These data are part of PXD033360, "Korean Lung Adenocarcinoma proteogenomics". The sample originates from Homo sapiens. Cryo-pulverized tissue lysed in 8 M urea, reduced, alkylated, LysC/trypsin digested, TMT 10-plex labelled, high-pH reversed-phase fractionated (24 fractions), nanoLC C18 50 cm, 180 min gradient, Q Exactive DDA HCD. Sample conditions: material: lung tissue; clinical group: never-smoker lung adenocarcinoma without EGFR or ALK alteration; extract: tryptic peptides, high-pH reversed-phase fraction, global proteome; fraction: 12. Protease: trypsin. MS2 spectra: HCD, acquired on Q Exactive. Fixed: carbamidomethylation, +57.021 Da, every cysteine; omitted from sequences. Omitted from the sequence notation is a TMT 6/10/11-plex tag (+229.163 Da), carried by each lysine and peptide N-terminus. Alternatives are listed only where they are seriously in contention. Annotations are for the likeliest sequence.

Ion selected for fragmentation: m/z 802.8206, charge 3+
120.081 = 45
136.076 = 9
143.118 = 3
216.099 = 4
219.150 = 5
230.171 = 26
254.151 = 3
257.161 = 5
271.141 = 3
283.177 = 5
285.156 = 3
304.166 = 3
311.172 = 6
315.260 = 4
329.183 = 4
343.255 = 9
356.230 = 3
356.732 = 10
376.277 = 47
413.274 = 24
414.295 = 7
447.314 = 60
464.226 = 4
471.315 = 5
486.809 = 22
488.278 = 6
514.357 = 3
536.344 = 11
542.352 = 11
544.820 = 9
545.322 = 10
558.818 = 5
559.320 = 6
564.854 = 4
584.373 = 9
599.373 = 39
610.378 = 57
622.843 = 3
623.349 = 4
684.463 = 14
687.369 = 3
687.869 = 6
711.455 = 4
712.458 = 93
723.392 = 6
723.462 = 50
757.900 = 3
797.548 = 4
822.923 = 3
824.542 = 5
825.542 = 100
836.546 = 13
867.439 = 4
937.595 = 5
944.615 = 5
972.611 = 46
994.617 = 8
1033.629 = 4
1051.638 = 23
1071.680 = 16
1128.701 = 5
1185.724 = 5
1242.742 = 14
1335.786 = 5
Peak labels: 120.08 -> immonium F | 136.08 -> immonium Y | 216.10 -> internal GGT | 230.17 -> whole tag | 271.14 -> internal VGGG | 285.16 -> internal GGGI | 304.17 -> internal FVG | 315.26 -> a(1) | 329.18 -> internal IGGT | 343.26 -> b(1) | 376.28 -> y(1) | 414.30 -> b(2) | 447.31 -> y(2) | 471.32 -> b(3) | 514.36 -> a(4) | 542.35 -> b(4) | 599.37 -> b(5) | 610.38 -> y(3) | 684.46 -> a(6) | 712.46 -> b(6) | 723.46 -> y(4) | 797.55 -> a(7) | 825.54 -> b(7) | 836.55 -> y(5) | 937.60 -> y(6) | 944.62 -> a(8) | 972.61 -> b(8) | 994.62 -> y(7) | 1033.63 -> y(8)-H2O | 1051.64 -> y(8) | 1071.68 -> b(9) | 1128.70 -> b(10) | 1185.72 -> b(11) | 1242.74 -> b(12) | 1335.79 -> y(12)
Potential peptides:
- IAGAGLLFVGGGIGGTILYAK [0.99]
Modified residues: only the fixed ones; Theoretical neutral mass: 2405.4452 Da; Error: -2.2 ppm; Observed mass: 2405.440 Da